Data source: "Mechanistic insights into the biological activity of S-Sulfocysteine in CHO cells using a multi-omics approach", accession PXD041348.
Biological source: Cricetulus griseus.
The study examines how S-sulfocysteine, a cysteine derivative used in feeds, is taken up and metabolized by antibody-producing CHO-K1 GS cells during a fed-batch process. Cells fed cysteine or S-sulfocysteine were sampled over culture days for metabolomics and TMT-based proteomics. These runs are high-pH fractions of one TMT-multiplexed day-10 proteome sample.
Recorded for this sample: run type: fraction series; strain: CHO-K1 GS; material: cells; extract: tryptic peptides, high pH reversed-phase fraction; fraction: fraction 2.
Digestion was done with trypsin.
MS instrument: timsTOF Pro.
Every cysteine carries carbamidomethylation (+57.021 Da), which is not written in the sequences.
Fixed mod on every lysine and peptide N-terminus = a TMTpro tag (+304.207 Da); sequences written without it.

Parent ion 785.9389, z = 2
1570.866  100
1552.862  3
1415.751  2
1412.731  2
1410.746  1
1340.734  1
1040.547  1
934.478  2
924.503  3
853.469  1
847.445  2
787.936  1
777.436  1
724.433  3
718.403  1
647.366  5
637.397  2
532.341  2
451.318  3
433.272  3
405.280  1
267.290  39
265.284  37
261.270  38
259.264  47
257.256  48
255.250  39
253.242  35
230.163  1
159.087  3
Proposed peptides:
1) QVDAESWK [good]
Mods: only the fixed ones
Elemental formula: C58[13C]14H113N13[15N]4O21
Monoisotopic mass: 1569.8648 Da
Precursor mass error: -1.0 ppm
Share of listed intensity explained: 30%
Bonds covered: 7 of 7
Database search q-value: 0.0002
Source protein: threonine--tRNA ligase (Tars1, G3HIQ0)
Assigned peaks:
ion	m/z
a_1	405.280
b_1	433.272
y_1	451.318
b_2	532.341
y_2	637.397
b_3	647.366
b_4	718.403
y_3	724.433
b_5	847.445
y_4	853.469
y_5	924.503
b_6	934.478
parent	1570.866